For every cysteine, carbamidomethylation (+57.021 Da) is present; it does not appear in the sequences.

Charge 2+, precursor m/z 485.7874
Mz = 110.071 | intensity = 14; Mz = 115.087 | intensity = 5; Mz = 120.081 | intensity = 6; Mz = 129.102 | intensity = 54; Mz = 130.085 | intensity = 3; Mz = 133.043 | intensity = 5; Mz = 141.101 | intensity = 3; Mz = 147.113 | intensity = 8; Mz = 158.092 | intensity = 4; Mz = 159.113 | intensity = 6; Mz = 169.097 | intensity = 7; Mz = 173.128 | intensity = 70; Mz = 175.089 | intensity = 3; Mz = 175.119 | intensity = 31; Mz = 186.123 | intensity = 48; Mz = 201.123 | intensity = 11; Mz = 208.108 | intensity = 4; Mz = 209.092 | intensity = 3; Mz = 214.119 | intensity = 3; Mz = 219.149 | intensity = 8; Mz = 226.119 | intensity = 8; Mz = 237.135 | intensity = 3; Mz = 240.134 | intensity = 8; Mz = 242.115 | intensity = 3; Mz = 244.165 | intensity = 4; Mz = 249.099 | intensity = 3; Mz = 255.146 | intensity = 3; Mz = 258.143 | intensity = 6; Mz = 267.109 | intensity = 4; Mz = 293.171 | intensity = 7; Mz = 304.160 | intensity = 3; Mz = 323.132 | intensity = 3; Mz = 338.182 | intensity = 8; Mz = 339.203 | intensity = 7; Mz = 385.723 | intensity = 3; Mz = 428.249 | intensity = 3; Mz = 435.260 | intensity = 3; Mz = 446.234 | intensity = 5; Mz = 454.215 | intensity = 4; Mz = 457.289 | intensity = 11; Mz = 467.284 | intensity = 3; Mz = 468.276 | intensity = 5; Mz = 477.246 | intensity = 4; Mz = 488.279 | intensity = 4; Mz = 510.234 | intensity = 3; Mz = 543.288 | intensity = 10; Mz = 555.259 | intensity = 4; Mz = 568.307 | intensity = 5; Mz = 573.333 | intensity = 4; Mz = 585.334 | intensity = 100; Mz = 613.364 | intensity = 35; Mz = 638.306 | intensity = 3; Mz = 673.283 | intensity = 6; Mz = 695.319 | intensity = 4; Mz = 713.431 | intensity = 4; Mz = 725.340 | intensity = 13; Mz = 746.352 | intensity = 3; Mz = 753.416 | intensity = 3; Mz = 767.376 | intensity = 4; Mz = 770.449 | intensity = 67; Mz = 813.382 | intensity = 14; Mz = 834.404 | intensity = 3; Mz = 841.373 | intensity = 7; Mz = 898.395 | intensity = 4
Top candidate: TVGKPALER
Confidence: confident
Modifications: none
Chemical formula: C42H75N13O13
Calculated mass: 969.5607 Da
Precursor mass error: -0.5 ppm
Bond coverage: 7 of 8
Protein match: Dipeptidyl peptidase 3 (DPP3, A0AAA9T7D8)
Protein's organism: Bos taurus
Order not shown by the fragments: A6-L7
Peak identities:
- 175.119: y1
- 304.160: y2
- 488.279: y4
- 585.334: y5
- 293.171: y5(2+)
- 713.431: y6
- 770.449: y7
- 385.723: y7(2+)
- 435.260: y8(2+)
- 201.123: b2
- 258.143: b3
- 158.092: y1-NH3
- 568.307: y5-NH3
- 753.416: y7-NH3
- 240.134: b3-H2O
- 173.128: a2
- 141.101: int(PA-CO)
- 169.097: int(PA)
- 186.123: int(GK)

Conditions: Material from Bos taurus was analysed. Conditions of this sample: strain: Holstein; material: rumen epithelium. Proteins were subjected to digestion with trypsin. These are HCD spectra acquired on Q Exactive HF.